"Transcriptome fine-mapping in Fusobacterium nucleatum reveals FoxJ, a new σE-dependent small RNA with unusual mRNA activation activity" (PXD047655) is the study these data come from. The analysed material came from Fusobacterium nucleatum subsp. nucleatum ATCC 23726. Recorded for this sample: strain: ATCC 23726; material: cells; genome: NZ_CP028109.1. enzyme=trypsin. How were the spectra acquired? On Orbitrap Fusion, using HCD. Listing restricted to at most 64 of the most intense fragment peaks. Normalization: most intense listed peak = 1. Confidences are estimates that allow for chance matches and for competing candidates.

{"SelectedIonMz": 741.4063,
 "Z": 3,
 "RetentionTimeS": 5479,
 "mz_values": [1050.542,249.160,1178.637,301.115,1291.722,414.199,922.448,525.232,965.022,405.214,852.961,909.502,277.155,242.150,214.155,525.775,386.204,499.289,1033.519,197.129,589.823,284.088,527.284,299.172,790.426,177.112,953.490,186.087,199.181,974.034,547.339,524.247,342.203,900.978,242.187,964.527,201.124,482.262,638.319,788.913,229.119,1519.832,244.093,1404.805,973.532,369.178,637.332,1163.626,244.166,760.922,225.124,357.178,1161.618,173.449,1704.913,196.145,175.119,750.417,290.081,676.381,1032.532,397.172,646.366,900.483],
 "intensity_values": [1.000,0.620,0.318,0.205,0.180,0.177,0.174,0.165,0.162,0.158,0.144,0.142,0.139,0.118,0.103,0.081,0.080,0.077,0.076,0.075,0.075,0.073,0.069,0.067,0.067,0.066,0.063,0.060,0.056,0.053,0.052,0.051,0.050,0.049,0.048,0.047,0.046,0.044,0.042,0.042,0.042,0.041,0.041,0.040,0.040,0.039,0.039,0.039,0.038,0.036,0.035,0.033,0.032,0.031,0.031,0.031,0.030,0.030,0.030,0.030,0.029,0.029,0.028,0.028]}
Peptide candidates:
* YIQLGQDIIKPYNEMIRK (0.99)
Modifications: none
Molecular formula: C101H164N26O28S
Monoisotopic mass: 2221.1929 Da
Error: +1.9 ppm
Intensity explained: 76%
Organism: Fusobacterium nucleatum
Neutral mass: 2221.197 Da
Order not shown by the fragments: Y1-I2, G5-Q6, M15-K18
Assignments: 186.087 int(GQ); 201.124 int(DI-28); 214.155 int(IQ-28); 229.119 int(DI); 242.150 int(IQ); 242.187 int(IK); 244.093 int(QD); 249.160 a2; 277.155 b2; 299.172 int(QLG); 301.115 int(GQD); 342.203 int(DII); 357.178 int(QDI); 405.214 b3; 414.199 int(LGQD); 525.775 y8(2+); 547.339 y4; 589.823 y9(2+); 646.366 y10(2+); 676.381 y5; 790.426 y6; 852.961 y14(2+); 909.502 y15(2+); 953.490 y7; 964.527 y16-18(2+); 965.022 y16-17(2+); 973.532 y16(2+); 974.034 y16(2+) iso1; 1032.532 y8-18; 1033.519 y8-17; 1050.542 y8; 1161.618 y9-17; 1178.637 y9; 1291.722 y10; 1404.805 y11; 1519.832 y12; 1704.913 y14